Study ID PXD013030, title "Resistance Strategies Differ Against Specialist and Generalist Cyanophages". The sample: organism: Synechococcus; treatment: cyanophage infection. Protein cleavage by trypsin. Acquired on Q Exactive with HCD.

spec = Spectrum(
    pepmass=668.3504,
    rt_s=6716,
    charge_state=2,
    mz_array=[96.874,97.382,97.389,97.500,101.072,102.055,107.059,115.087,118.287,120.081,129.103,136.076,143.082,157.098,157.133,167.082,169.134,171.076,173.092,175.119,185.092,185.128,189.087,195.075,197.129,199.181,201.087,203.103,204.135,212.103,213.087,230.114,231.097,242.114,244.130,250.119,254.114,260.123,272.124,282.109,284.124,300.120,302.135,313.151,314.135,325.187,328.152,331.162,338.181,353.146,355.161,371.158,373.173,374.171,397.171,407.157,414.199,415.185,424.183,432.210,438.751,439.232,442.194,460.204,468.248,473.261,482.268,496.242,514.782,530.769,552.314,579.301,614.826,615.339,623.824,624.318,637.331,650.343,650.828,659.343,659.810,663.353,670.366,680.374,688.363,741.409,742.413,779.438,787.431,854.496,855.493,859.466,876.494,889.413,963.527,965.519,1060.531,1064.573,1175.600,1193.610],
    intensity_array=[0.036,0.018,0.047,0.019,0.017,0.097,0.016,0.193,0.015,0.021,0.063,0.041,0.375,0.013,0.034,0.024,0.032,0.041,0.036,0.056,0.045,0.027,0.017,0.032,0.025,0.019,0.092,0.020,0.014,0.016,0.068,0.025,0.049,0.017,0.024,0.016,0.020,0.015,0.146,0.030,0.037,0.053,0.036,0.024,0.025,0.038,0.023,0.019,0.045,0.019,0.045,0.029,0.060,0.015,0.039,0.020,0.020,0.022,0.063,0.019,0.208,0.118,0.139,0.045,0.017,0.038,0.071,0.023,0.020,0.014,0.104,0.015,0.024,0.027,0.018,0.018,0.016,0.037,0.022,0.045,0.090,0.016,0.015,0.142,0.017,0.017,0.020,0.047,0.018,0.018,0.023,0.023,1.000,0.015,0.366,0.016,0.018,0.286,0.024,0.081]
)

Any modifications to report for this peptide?
Modifications to report: none.

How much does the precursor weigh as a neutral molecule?
The m/z less the proton mass (1.00728), all multiplied by 2, is 1334.686 Da.

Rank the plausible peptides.
AAETSPVQLTYR (confidence 0.99)

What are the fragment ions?
imm(Q)	101.072
imm(E)	102.055
a(2)	115.087
imm(Y)	136.076
b(2)	143.082
internal-SP-CO	157.098
internal-SP-H2O	167.082
internal-PV-CO	169.134
internal-TS-H2O	171.076
internal-AE-CO	173.092
y(1)	175.119
internal-SP	185.092
internal-TS	189.087
internal-PV	197.129
internal-AE	201.087
internal-ET-CO	203.103
internal-ET-H2O	213.087
internal-ET	231.097
a(3)	244.130
b(3)-H2O	254.114
b(3)	272.124
internal-AET-H2O	284.124
internal-AET	302.135
internal-PVQ	325.187
y(2)	338.181
b(4)-H2O	355.161
b(4)	373.173
internal-ETSP	415.185
a(5)	432.210
y(7)++	438.751
y(3)	439.232
b(5)-H2O	442.194
b(5)	460.204
y(8)-H2O++	473.261
y(8)++	482.268
y(4)	552.314
y(11)-H2O++	623.824
y(11)-NH3++	624.318
precursor-H2O++	659.343
y(5)-NH3	663.353
y(5)	680.374
y(6)	779.438
y(7)-NH3	859.466
y(7)	876.494
y(8)	963.527
y(9)	1064.573
y(10)-H2O	1175.600
y(10)	1193.610

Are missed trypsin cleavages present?
It has none.

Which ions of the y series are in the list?
y1, y2, y3, y4, y5, y6, y7, y8, y9 and y10.

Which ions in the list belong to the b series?
b2, b3, b4 and b5.